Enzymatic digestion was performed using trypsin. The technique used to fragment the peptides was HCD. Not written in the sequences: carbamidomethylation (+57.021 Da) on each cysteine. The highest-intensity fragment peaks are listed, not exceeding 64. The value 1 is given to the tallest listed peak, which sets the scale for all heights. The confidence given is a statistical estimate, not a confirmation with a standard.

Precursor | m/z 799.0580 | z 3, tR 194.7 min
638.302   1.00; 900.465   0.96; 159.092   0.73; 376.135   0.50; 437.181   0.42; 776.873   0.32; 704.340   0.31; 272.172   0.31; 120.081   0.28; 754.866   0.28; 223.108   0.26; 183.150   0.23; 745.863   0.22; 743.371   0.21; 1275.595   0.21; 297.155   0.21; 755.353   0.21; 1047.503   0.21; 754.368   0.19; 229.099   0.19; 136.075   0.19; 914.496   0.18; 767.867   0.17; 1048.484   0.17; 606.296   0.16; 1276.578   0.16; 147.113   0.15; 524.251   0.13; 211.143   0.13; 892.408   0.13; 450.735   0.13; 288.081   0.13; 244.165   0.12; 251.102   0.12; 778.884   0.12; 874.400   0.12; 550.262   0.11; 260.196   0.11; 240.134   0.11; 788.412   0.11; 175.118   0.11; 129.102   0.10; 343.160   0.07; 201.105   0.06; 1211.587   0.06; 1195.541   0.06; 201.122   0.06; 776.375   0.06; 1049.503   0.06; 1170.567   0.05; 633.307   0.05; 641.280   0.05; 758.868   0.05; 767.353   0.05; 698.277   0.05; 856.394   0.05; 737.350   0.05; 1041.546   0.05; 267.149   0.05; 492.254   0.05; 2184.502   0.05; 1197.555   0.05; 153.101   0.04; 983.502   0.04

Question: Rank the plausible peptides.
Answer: SYWLSTTAPLPMM(ox)PVAEDEIK
Match probability: 98%
Other contenders: none found

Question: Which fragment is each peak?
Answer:
147.113	y(1)
260.196	y(2)
633.307	y(5)
704.340	y(6)
900.465	y(8)
450.735	y(8)^2
1047.503	y(9)
524.251	y(9)^2
1275.595	y(11)
638.302	y(11)^2
743.371	y(13)^2
778.884	y(14)^2
251.102	b(2)
437.181	b(3)
550.262	b(4)
129.102	y(1)-H2O
983.502	y(9)-CH4SO
492.254	y(9)-CH4SO^2
1211.587	y(11)-CH4SO
606.296	y(11)-CH4SO^2
892.408	b(8)-H2O
223.108	a(2)
183.150	int PL-CO
201.105	int PM-CO
201.122	int LS
211.143	int PL
229.099	int PM
376.135	int PMM(ox)
641.280	int PVAEDE
136.075	imm Y
159.092	imm W